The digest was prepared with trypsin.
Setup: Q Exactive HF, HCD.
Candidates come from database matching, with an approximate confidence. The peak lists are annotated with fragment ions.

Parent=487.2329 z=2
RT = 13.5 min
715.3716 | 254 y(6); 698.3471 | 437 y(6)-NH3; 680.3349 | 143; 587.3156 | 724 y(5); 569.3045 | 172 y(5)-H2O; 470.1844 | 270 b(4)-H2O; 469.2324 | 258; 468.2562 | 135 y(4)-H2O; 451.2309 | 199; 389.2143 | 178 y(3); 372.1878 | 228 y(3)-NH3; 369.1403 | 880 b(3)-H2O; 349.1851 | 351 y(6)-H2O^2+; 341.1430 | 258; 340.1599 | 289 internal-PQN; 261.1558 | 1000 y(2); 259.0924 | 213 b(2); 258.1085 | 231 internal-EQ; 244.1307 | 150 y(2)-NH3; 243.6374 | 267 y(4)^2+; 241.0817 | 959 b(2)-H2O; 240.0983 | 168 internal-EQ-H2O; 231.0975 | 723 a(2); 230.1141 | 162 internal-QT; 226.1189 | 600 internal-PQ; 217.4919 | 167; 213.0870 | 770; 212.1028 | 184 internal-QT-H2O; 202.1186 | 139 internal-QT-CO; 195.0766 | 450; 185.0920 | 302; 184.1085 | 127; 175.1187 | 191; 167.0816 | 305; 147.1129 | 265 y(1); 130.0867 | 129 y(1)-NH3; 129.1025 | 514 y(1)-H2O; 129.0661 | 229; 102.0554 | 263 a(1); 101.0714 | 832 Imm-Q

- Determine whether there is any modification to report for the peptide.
  No modification to report.

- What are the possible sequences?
  * EEQTPQNK 99%

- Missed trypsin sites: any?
  None present.

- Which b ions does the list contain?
  b2.